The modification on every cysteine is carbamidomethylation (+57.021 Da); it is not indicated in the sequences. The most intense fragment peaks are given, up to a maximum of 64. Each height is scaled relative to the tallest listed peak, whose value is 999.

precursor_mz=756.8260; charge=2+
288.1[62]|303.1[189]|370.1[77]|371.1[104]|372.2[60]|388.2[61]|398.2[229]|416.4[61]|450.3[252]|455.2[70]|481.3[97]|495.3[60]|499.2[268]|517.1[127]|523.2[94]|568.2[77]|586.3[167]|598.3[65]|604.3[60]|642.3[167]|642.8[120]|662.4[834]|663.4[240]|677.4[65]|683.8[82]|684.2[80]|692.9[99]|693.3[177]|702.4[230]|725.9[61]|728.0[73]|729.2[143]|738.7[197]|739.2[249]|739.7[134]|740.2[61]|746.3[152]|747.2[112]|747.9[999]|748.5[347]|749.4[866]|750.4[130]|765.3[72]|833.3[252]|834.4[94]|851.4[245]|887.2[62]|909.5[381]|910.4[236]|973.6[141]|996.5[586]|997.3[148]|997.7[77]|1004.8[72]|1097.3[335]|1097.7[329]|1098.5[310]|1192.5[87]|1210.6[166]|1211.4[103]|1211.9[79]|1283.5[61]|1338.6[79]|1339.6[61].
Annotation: {"303.1": "y_3", "450.3": "y_4", "662.4": "y_6", "749.4": "y_7", "909.5": "y_8", "455.2": "y_8^2", "996.5": "y_9", "1097.3": "y_10", "1283.5": "y_11", "642.3": "y_11^2", "692.9": "y_12^2", "416.4": "b_4", "604.3": "b_6", "851.4": "b_8", "1210.6": "b_11", "1338.6": "b_13", "683.8": "y_12-18^2", "398.2": "b_4-18", "499.2": "b_5-18", "586.3": "b_6-18", "746.3": "b_7-18", "833.3": "b_8-18", "1192.5": "b_11-18", "388.2": "a_4", "747.9": "precursor-18^2", "663.4": "y_6 13C", "750.4": "y_7 13C", "834.4": "b_8-18 13C", "910.4": "y_8 13C", "997.3": "y_9 13C", "1211.4": "b_11 13C", "1339.6": "b_13 13C"}
Leading candidate: GATWTSCSPDFGAR
Match confidence: confident
Modified residues: only the fixed ones; Precursor error: -5.9 ppm; Intensity explained: 66%; Bonds covered: 10 of 13; Protein match: Acetoacetate--CoA ligase (AB1Y20_007478, A0AB34IV47); Taxon: Prymnesium parvum; Measured neutral mass: 1511.637 Da; Residues whose order the peaks leave open: G1-A2, P9-D10, G12-A13

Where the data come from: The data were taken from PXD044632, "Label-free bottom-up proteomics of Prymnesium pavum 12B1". The sample was sourced from Prymnesium parvum. Recorded for this sample: strain: 12B1; material: lyophilized cell pellet; extract: tryptic peptides (urea/SDS lysate). Digestion of the proteins employed trypsin. Instrument: Orbitrap Fusion; fragmentation: CID. Expect fragment mass errors of up to 0.5 m/z.